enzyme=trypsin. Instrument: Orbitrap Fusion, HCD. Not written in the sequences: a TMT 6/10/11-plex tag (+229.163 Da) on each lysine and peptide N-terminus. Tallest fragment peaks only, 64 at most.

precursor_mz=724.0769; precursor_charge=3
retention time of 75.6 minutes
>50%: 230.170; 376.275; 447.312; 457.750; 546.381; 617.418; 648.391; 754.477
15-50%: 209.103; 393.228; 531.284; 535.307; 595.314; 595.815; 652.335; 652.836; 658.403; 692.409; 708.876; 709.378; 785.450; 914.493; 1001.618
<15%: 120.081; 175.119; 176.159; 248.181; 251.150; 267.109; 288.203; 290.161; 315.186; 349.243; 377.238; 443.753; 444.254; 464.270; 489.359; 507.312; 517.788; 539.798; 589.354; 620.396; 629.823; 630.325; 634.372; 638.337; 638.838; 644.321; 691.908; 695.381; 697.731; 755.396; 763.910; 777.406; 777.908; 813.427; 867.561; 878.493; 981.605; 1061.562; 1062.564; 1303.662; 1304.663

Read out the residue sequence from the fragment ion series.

The uncharged mass of the precursor at m/z 724.0769 (3+) is 2169.209 Da.

y series (read from the C-terminus; start 19.018, water plus a proton):
y1 376.275: +357.257 = K(+229.16)
y2 447.312: +71.037 = A
y3 546.381: +99.069 = V
y4 617.418: +71.037 = A
y5 754.477: +137.059 = H
y6 867.561: +113.084 = L/I
y7 981.605: +114.044 = N
Intact peptide (MH+) less the final y ion: 1188.61 = an unread stretch

With a proton (1.007) as the starting point, the b ladder from the N-terminus reads:
b1 377.238: +376.231 = F with the terminal +229.16
b2 464.270: +87.032 = S
b3 535.307: +71.037 = A
b4 648.391: +113.084 = L/I
b5 785.450: +137.059 = H
b6 914.493: +129.043 = E
b7 1061.562: +147.069 = F
b9 1303.662: +242.100 = a gap that could be N + Q

Between the cleavages of b 1061.562 and y 981.605, by the precursor mass: 128.06 = Q

The matched peptide reads FSAIHEFQNLHAVAK and has a calculated mass of 2169.210 Da. The masses do not tell L from I, so that choice is not read from the ladders.

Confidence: firm
Fragment matches: 617.418 y(4), 230.170 whole tag, 648.391 b(4), 546.381 y(3), 376.275 y(1), 447.312 y(2), 457.750 b(6) 2+, 754.477 y(5), 535.307 b(3), 393.228 b(5) 2+, 652.836 b(9) 2+ iso1, 652.335 b(9) 2+, 595.815 b(8) 2+ iso1, 914.493 b(6), 785.450 b(5), 709.378 b(10) 2+ iso1, 595.314 b(8) 2+, 531.284 b(7) 2+, 708.876 b(10) 2+, 209.103 internal-HA, 377.238 b(1), 1304.663 b(9) iso1, 620.396 a(4), 464.270 b(2), 867.561 y(6), 777.908 b(11) 2+ iso1, 1303.662 b(9), 1062.564 b(7) iso1, 120.081 F immonium, 1061.562 b(7), 349.243 a(1), 777.406 b(11) 2+, 507.312 a(3), 267.109 internal-HE, 981.605 y(7), 251.150 internal-IH